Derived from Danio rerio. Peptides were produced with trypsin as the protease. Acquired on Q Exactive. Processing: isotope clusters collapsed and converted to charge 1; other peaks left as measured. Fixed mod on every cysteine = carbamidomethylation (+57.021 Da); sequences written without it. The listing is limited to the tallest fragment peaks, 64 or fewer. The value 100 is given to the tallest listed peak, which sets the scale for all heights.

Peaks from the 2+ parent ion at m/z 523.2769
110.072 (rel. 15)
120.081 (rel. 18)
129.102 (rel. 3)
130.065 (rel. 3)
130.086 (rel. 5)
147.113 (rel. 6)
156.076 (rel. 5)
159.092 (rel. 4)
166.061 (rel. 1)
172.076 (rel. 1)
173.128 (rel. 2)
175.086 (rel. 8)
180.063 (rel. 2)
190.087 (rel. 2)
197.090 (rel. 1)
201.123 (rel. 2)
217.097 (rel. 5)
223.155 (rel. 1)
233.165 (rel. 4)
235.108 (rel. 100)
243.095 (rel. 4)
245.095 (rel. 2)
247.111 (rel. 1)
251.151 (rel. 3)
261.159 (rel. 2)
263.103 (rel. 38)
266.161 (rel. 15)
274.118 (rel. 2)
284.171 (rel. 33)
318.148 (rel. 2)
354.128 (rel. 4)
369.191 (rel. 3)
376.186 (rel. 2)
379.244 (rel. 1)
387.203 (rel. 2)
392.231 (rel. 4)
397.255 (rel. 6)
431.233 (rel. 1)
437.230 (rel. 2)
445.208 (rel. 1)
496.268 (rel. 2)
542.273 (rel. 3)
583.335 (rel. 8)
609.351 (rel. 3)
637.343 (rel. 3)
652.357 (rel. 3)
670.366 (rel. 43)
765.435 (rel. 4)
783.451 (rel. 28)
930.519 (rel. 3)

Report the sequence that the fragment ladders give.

Precursor neutral mass is 1044.539 Da (m/z 523.2769, charge state 2+).

Reading from the C-terminal end, the y series starts at water plus a proton (19.018):
y1 147.113: +128.095 = K
y2 284.171: +137.058 = H
y3 397.255: +113.084 = L/I
y4 583.335: +186.080 = W
y5 670.366: +87.031 = S
y6 783.451: +113.085 = L/I
y7 930.519: +147.068 = F
From the final y ion to the full peptide (MH+): 115.03 = D

The b series is read from the N-terminus and starts from a proton (1.007):
b2 263.103: +262.096 = a gap that fits D + F, or M + M (order open)
b3 376.186: +113.083 = L/I

The matching sequence is DFLSWIHK, which has a calculated mass of 1044.539 Da. Telling L from I takes more than these masses.

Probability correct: 99%
Ion assignments: 110.072 is immonium H, 120.081 is immonium F, 129.102 is y1-H2O, 130.086 is y1-NH3, 147.113 is y1, 159.092 is immonium W, 173.128 is internal LS-CO, 201.123 is internal LS, 223.155 is internal IH-CO, 233.165 is internal FL-CO, 235.108 is a2, 245.095 is b2-H2O, 251.151 is internal IH, 261.159 is internal FL, 263.103 is b2, 266.161 is y2-H2O, 274.118 is internal SW, 284.171 is y2, 369.191 is internal LSW-H2O, 376.186 is b3, 379.244 is y3-H2O, 387.203 is internal LSW, 392.231 is y6++, 397.255 is y3, 437.230 is internal WIH, 445.208 is b4-H2O, 583.335 is y4, 652.357 is y5-H2O, 670.366 is y5, 765.435 is y6-H2O, 783.451 is y6, 930.519 is y7